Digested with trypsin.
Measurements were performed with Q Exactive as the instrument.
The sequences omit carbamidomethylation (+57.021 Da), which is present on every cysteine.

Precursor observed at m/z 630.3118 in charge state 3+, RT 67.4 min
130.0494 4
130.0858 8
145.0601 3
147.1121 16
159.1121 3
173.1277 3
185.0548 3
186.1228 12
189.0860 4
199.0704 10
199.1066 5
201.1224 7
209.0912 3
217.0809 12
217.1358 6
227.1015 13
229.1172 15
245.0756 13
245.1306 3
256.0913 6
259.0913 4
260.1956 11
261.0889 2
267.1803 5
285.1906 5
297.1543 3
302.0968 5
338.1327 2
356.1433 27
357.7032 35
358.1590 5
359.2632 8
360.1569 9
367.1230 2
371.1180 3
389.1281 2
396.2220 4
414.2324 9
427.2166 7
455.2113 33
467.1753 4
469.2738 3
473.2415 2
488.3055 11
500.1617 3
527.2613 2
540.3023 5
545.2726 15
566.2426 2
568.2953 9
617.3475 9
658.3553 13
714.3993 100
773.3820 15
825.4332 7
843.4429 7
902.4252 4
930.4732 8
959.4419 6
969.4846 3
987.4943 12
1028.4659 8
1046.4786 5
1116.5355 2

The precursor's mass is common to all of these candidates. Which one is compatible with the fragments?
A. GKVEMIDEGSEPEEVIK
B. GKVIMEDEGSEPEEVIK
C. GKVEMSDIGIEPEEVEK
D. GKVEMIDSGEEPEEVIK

A
Matched b and y fragment ions: 20 for A, 18 for B, 5 for C and 16 for D.

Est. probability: 0.99
Peak labels: y(1)-NH3 (130.0858) | internal GS (145.0601) | y(1) (147.1121) | b(2) (186.1228) | internal SE-CO (189.0860) | internal SE-H2O (199.0704) | b(4)-NH3 2+ (199.1066) | internal VE-CO (201.1224) | internal EP-H2O (209.0912) | internal SE (217.0809) | internal MI-CO (217.1358) | internal EP (227.1015) | internal VE (229.1172) | internal DE (245.0756) | internal MI (245.1306) | internal EE (259.0913) | y(2) (260.1956) | internal EM (261.0889) | b(3)-H2O (267.1803) | b(3) (285.1906) | internal DEG (302.0968) | internal EPE-H2O (338.1327) | internal EPE (356.1433) | y(6) 2+ (357.7032) | internal IDE (358.1590) | y(3) (359.2632) | internal VEM (360.1569) | internal DEGS (389.1281) | b(4)-H2O (396.2220) | b(4) (414.2324) | internal PEEV (455.2113) | internal VEMI (473.2415) | y(4) (488.3055) | b(5)-H2O (527.2613) | b(5) (545.2726) | internal PEEVI (568.2953) | y(5) (617.3475) | b(6) (658.3553) | y(6) (714.3993) | b(7) (773.3820) | y(7)-H2O (825.4332) | y(7) (843.4429) | b(8) (902.4252) | y(8) (930.4732) | b(9) (959.4419) | y(9)-H2O (969.4846) | y(9) (987.4943) | b(10)-H2O (1028.4659) | b(10) (1046.4786) | y(10) (1116.5355)